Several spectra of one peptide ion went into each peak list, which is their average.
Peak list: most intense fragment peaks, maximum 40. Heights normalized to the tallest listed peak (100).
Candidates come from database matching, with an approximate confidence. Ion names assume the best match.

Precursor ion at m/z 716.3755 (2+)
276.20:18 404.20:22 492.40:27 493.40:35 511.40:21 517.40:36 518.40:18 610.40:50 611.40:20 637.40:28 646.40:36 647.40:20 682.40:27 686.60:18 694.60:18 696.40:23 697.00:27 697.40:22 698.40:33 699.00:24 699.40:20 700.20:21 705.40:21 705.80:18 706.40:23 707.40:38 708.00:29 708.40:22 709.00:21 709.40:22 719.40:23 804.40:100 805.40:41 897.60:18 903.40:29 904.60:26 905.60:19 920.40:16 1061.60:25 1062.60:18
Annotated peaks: 276.20 is y2, 404.20 is y3, 517.40 is y4, 610.40 is b6-18, 611.40 is b6-18 13C, 646.40 is y5, 647.40 is y5 13C, 707.40 is prec-18(2+), 804.40 is y7, 805.40 is y7 13C, 903.40 is y8, 1061.60 is y10, 1062.60 is y10 13C
Proposed sequence: EQISAVSAELQTR
Estimated confidence: very strong
Elemental formula: C59H102N18O23; Share of listed intensity explained: 42%; Bonds covered: 7 of 12

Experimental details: Species: Danio rerio. Spectra were acquired by CID fragmentation. MS2 resolution: low (0.5 m/z tolerance).